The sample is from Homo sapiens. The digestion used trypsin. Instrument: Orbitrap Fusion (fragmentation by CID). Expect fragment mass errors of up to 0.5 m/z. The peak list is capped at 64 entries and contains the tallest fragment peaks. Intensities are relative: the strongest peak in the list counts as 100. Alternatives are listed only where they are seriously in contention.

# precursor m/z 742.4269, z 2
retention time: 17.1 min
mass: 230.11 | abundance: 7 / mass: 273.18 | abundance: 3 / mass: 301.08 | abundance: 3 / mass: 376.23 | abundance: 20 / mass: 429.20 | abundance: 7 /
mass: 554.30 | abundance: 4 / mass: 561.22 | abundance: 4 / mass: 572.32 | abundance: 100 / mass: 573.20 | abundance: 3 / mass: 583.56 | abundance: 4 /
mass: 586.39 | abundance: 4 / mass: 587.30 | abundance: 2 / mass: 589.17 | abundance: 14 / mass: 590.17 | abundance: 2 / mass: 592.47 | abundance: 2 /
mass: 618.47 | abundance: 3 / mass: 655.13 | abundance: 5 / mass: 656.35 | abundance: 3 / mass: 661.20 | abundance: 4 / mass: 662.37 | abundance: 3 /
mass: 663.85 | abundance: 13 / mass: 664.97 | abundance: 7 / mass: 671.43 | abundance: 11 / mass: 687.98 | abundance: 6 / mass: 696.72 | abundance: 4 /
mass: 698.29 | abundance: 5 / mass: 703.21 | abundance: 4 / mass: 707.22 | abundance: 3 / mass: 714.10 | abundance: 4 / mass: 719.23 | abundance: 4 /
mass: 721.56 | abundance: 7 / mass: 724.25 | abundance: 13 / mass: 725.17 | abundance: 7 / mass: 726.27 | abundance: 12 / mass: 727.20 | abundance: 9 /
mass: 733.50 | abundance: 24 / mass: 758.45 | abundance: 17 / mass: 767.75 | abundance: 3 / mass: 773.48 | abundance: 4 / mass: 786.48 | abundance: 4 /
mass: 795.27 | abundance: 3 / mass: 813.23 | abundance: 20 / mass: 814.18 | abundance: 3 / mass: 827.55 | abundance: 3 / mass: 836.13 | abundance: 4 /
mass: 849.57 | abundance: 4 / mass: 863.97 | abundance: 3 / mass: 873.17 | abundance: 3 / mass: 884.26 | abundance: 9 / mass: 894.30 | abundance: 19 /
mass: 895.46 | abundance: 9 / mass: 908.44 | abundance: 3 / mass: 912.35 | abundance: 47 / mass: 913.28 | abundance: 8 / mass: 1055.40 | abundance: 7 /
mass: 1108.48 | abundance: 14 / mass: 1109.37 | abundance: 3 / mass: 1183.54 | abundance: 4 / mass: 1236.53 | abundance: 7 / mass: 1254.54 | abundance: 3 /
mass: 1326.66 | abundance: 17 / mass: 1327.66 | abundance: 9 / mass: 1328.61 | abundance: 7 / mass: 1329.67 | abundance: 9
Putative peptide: [TMT6plex]-AQC[Carbamidomethyl]HSVPVK[TMT6plex] [99%]
Molecular formula: C59[13C]8H112N16[15N]2O17S
Monoisotopic mass: 1482.8383 Da
Intensity explained: 62%
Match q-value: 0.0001
Precursor neutral mass: 1482.839 Da
Residues whose order the peaks leave open: P7-V8
Matched peaks:
mass: 230.11 | abundance: 7 | id: unknown / mass: 273.18 | abundance: 3 | id: a1 / mass: 301.08 | abundance: 3 | id: b1 / mass: 376.23 | abundance: 20 | id: y1 / mass: 429.20 | abundance: 7 | id: b2 /
mass: 554.30 | abundance: 4 | id: y3-H2O / mass: 561.22 | abundance: 4 | id: a3 / mass: 572.32 | abundance: 100 | id: y3 / mass: 573.20 | abundance: 3 | id: y3+i / mass: 583.56 | abundance: 4 | id: unknown /
mass: 586.39 | abundance: 4 | id: unknown / mass: 587.30 | abundance: 2 | id: unknown / mass: 589.17 | abundance: 14 | id: b3 / mass: 590.17 | abundance: 2 | id: b3+i / mass: 592.47 | abundance: 2 | id: unknown /
mass: 618.47 | abundance: 3 | id: unknown / mass: 655.13 | abundance: 5 | id: unknown / mass: 656.35 | abundance: 3 | id: unknown / mass: 661.20 | abundance: 4 | id: unknown / mass: 662.37 | abundance: 3 | id: unknown /
mass: 663.85 | abundance: 13 | id: unknown / mass: 664.97 | abundance: 7 | id: unknown / mass: 671.43 | abundance: 11 | id: y4 / mass: 687.98 | abundance: 6 | id: unknown / mass: 696.72 | abundance: 4 | id: unknown /
mass: 698.29 | abundance: 5 | id: a4 / mass: 703.21 | abundance: 4 | id: unknown / mass: 707.22 | abundance: 3 | id: unknown / mass: 714.10 | abundance: 4 | id: unknown / mass: 719.23 | abundance: 4 | id: unknown /
mass: 721.56 | abundance: 7 | id: unknown / mass: 724.25 | abundance: 13 | id: unknown / mass: 725.17 | abundance: 7 | id: unknown / mass: 726.27 | abundance: 12 | id: b4 / mass: 727.20 | abundance: 9 | id: unknown /
mass: 733.50 | abundance: 24 | id: parent-H2O^2 / mass: 758.45 | abundance: 17 | id: y5 / mass: 767.75 | abundance: 3 | id: unknown / mass: 773.48 | abundance: 4 | id: unknown / mass: 786.48 | abundance: 4 | id: unknown /
mass: 795.27 | abundance: 3 | id: b5-H2O / mass: 813.23 | abundance: 20 | id: b5 / mass: 814.18 | abundance: 3 | id: b5+i / mass: 827.55 | abundance: 3 | id: unknown / mass: 836.13 | abundance: 4 | id: unknown /
mass: 849.57 | abundance: 4 | id: unknown / mass: 863.97 | abundance: 3 | id: unknown / mass: 873.17 | abundance: 3 | id: unknown / mass: 884.26 | abundance: 9 | id: unknown / mass: 894.30 | abundance: 19 | id: b6-H2O /
mass: 895.46 | abundance: 9 | id: y6 / mass: 908.44 | abundance: 3 | id: unknown / mass: 912.35 | abundance: 47 | id: b6 / mass: 913.28 | abundance: 8 | id: b6+i / mass: 1055.40 | abundance: 7 | id: unknown /
mass: 1108.48 | abundance: 14 | id: b8 / mass: 1109.37 | abundance: 3 | id: b8+i / mass: 1183.54 | abundance: 4 | id: y8 / mass: 1236.53 | abundance: 7 | id: unknown / mass: 1254.54 | abundance: 3 | id: unknown /
mass: 1326.66 | abundance: 17 | id: unknown / mass: 1327.66 | abundance: 9 | id: unknown / mass: 1328.61 | abundance: 7 | id: unknown / mass: 1329.67 | abundance: 9 | id: unknown